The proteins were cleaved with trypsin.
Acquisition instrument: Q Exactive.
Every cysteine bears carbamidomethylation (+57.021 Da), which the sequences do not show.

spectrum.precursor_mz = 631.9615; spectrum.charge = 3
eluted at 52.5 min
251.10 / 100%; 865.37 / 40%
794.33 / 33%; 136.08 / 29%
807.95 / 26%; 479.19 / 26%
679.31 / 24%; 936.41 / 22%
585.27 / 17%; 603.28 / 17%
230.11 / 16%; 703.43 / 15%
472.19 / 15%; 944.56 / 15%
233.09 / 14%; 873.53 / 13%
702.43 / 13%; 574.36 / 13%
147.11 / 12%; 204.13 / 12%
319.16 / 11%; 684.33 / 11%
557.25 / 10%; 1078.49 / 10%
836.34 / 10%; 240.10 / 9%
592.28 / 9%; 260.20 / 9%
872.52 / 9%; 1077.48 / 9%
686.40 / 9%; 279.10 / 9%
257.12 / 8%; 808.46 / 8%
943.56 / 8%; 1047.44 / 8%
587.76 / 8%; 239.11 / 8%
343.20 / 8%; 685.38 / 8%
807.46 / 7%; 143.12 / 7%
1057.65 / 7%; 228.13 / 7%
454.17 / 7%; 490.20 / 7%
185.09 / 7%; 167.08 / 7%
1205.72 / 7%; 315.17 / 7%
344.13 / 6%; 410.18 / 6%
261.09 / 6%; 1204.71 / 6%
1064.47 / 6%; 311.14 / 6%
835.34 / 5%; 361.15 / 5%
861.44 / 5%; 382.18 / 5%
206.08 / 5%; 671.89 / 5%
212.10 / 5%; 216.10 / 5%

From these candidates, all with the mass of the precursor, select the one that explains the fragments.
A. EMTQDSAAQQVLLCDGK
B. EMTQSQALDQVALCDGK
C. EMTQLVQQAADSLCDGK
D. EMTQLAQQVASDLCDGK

Answer: C
Tally of matched b and y ions: 8 for A, 8 for B, 14 for C and 11 for D.

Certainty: very strong, 99%
Assigned peaks:
m/z 865.37: y8
m/z 794.33: y7
m/z 479.19: y4
m/z 679.31: y6
m/z 936.41: y9
m/z 585.27: b5-H2O
m/z 603.28: b5
m/z 472.19: b4-H2O
m/z 233.09: a2
m/z 147.11: y1
m/z 204.13: y2
m/z 319.16: y3
m/z 684.33: b6-H2O
m/z 240.10: y4^2
m/z 592.28: y5
m/z 1047.44: y10-NH3
m/z 587.76: y11-H2O^2
m/z 343.20: int(TQL)
m/z 490.20: b4
m/z 344.13: b3-H2O
m/z 261.09: b2
m/z 1064.47: y10
m/z 361.15: int(MTQ)
Likely co-fragmented peptide: DYGNTHFIAGIQSNLLK (3+, m/z 631.00): y2 260.20, b2 279.10, y5 574.36, b7 835.34, y8 872.52, y9 943.56